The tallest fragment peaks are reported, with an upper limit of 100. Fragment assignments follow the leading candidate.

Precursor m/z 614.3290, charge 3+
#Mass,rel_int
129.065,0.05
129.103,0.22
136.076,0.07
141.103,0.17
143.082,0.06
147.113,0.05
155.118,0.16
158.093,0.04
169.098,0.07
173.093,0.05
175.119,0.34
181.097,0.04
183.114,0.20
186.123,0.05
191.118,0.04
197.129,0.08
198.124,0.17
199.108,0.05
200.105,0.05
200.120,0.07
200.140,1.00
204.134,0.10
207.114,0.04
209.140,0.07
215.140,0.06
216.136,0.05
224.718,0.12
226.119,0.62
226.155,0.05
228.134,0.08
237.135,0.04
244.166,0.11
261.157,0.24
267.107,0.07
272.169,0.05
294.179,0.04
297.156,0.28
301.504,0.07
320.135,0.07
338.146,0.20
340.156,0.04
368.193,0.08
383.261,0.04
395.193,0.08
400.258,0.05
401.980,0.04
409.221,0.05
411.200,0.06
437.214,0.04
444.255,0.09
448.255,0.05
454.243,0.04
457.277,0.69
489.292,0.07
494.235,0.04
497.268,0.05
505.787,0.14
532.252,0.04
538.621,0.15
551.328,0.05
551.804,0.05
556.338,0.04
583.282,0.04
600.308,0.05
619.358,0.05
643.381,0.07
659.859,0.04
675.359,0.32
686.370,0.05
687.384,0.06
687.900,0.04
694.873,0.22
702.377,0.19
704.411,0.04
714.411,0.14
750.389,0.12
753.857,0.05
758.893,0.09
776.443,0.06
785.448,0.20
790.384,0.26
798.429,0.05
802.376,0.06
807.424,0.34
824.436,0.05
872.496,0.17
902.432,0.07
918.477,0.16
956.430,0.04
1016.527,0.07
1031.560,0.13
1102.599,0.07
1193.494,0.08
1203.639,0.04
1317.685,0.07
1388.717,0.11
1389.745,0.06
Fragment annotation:
175.119 y1 +R
489.292 y3 +WK
675.359 y5 +GE
790.384 y6 +N[+0.9840]
918.477 y7 +K
1031.560 y8 +L
1102.599 y9 +A
551.804 y9++
1203.639 y10 +T
1317.685 y11 +N
1388.717 y12 +A
694.873 y12++
758.893 y13++ +Q
807.424 y14++ +P
538.621 y14+++
228.134 b2 +NI
158.093 y1-NH3
750.389 y13-NH3++
200.140 a2
297.156 internal PQA
411.200 internal PQAN
583.282 internal PQANTA
Likeliest peptide: NIPQANTALKN[+0.9840]GEWKR
Certainty: firm
Mods: deamidation on N11
Molecular formula: C80H129N25O25
Theoretical neutral mass: 1839.9591 Da
Precursor error: +3.3 ppm
Intensity explained: 37%
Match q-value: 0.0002
Order not shown by the fragments: N1-I2, G12-E13, W14-K15

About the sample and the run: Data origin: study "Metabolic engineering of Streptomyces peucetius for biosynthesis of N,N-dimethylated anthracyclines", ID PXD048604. Sample from Streptomyces peucetius subsp. caesius. Protease: trypsin. The peptide ions were fragmented by HCD; the mass spectrometer was Q Exactive HF.